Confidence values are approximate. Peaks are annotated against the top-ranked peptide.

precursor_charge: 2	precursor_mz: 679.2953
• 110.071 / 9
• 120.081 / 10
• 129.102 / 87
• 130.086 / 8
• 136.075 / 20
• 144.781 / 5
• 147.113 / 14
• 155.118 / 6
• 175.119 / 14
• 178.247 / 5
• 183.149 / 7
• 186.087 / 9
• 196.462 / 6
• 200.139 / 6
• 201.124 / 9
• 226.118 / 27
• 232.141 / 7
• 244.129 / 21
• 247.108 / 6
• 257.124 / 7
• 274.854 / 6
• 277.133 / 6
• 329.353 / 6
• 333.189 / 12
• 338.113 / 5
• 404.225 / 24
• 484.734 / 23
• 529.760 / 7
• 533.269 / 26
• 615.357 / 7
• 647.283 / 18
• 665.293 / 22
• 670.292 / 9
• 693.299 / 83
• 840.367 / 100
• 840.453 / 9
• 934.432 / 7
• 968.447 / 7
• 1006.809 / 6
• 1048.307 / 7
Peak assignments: 120.081 [Imm-F] | 136.075 [Imm-Y] | 175.119 [y1] | 232.141 [y2] | 244.129 [int. DK] | 247.108 [a2] | 333.189 [y3] | 404.225 [y4] | 484.734 [y8^2] | 533.269 [y5] | 647.283 [b5-18] | 665.293 [b5] | 670.292 [precursor-18^2] | 693.299 [y6] | 840.367 [y7]
Putative IDs:
#1 [Gln->pyro-Glu]-QYDKFC[Carbamidomethyl]EATGR (almost certain)
PTMs: cyclisation to pyroglutamate on the N-terminus and carbamidomethylation on C6
Elemental formula: C58H84N16O20S
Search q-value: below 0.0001

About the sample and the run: organism=Prevotella intermedia ATCC 25611 = DSM 20706. The sample: strain: ATCC 25611; medium: brain-heart infusion and tryptic soy broth with hemin, vitamin K and cysteine; time: 24 h growth. Cleavage enzyme: trypsin. The instrument was Orbitrap Fusion Lumos.